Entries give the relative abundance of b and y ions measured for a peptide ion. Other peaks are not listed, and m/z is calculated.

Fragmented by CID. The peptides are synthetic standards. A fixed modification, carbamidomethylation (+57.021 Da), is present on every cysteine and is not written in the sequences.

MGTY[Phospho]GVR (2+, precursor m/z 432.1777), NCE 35
175.119 [11] (y1)
189.069 [11] (b2)
274.187 [4] (y2)
290.117 [8] (b3)
331.209 [19] (y3)
338.147 [30] (y5 2+)
366.657 [22] (y6 2+)
533.147 [4] (b4)
574.238 [28] (y4)
590.168 [2] (b5)
675.286 [43] (y5)
689.236 [4] (b6)
732.308 [100] (y6)

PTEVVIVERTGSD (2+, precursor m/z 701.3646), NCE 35
221.077 [2] (y2)
278.098 [2] (y3)
328.150 [16] (b3)
379.146 [7] (y4)
427.219 [37] (b4)
438.725 [2] (y8 2+)
512.295 [4] (b9 2+)
526.287 [42] (b5)
535.247 [31] (y5)
562.819 [13] (b10 2+)
591.330 [9] (b11 2+)
602.314 [2] (y11 2+)
634.846 [35] (b12 2+)
639.371 [41] (b6)
652.838 [5] (y12 2+)
664.290 [50] (y6)
738.440 [21] (b7)
763.358 [69] (y7)
867.482 [16] (b8)
876.442 [100] (y8)
975.511 [60] (y9)
1023.583 [27] (b9)
1074.579 [16] (y10)
1124.631 [7] (b10)
1181.652 [5] (b11)
1203.622 [14] (y11)
1304.669 [3] (y12)

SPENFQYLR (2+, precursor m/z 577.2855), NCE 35
175.119 [12] (y1)
185.092 [10] (b2)
288.203 [25] (y2)
314.135 [15] (b3)
363.700 [2] (y5 2+)
428.178 [16] (b4)
451.266 [72] (y3)
485.243 [4] (y7 2+)
533.769 [100] (y8 2+)
703.305 [13] (b6)
726.393 [55] (y5)
840.436 [70] (y6)
866.368 [5] (b7)
969.479 [45] (y7)
979.452 [10] (b8)